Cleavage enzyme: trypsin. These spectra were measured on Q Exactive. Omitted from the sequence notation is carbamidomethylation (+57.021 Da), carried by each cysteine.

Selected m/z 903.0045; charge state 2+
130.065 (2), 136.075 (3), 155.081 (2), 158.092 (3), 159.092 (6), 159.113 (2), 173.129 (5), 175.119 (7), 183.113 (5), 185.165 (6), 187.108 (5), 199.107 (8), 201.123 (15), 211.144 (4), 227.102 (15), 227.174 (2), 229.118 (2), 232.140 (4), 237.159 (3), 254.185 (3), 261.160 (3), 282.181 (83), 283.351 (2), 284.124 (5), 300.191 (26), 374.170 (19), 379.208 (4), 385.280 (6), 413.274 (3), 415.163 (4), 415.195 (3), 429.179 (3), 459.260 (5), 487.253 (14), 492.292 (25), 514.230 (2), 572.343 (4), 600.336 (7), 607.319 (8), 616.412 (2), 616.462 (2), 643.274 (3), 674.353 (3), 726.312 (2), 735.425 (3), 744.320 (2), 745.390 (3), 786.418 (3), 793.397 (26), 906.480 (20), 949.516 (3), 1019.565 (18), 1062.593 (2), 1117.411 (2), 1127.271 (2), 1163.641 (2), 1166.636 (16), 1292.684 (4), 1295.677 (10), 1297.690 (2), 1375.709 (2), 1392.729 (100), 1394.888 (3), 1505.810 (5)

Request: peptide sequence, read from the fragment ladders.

Precursor (2+) at m/z 903.0045: neutral mass 1803.994 Da.

y fragments, read from the C-terminus, starting with one water and one proton (19.018):
y1 175.119: +156.101 = R
y2 232.140: +57.021 = G
y3 379.208: +147.068 = F
y4 492.292: +113.084 = L/I
y5 607.319: +115.027 = D
y6 793.397: +186.078 = W
y7 906.480: +113.083 = L/I
y8 1019.565: +113.085 = L/I
y9 1166.636: +147.071 = F
y10 1295.677: +129.041 = E
y11 1392.729: +97.052 = P
y12 1505.810: +113.081 = L/I
The gap from the last y ion to the whole peptide (MH+) is 299.19, which corresponds to residues left unassigned

b ions in order from the N-terminus, measured from a proton (1.007):
b2 201.123: +200.116 = perhaps L/I + S, or T + V (order unknown)
b3 300.191: +99.068 = V
b4 413.274: +113.083 = L/I

These steps get as far as <gap 200.116>VLPEFLLWDLFGR, leaving the gaps open. L = Leu or Ile.

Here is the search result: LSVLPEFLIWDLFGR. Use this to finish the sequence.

200.116 Da is LS, whose residues add up to 200.116.
The whole peptide comes to 1803.992 Da, against 1803.994 measured.

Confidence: 0.99
Annotated peaks: 1392.729 -> y11 | 282.181 -> b3-H2O | 793.397 -> y6 | 300.191 -> b3 | 492.292 -> y4 | 906.480 -> y7 | 374.170 -> internal PEF | 1019.565 -> y8 | 1166.636 -> y9 | 201.123 -> b2 | 227.102 -> internal PE | 487.253 -> internal LPEF | 1295.677 -> y10 | 199.107 -> internal PE-CO | 607.319 -> y5 | 600.336 -> internal PEFLI | 175.119 -> y1 | 159.092 -> imm. W | 385.280 -> a4 | 1505.810 -> y12 | 183.113 -> b2-H2O | 187.108 -> internal SV | 173.129 -> a2 | 232.140 -> y2 | 379.208 -> y3 | 211.144 -> internal LP | 261.160 -> internal FL | 415.195 -> internal IWD | 413.274 -> b4 | 786.418 -> internal PEFLIW | 158.092 -> y1-NH3 | 1375.709 -> y11-NH3 | 159.113 -> internal SV-CO | 229.118 -> internal DL | 227.174 -> internal LI